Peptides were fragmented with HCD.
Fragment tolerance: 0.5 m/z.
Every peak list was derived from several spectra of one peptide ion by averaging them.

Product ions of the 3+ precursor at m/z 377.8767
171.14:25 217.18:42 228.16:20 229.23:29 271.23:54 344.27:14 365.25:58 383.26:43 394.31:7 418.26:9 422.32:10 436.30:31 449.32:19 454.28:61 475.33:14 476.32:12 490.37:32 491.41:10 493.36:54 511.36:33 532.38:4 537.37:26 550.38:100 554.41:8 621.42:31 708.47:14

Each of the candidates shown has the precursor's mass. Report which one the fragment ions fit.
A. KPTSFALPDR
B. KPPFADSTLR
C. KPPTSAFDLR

The answer is C. Ion matches (b and y): 0 for A, 3 for B and 6 for C.

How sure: near certain, 99%
Ion assignments:
m/z 365.25: b7(2+)
m/z 511.36: b5
m/z 532.38: y4-18
m/z 550.38: y4
m/z 621.42: y5
m/z 708.47: y6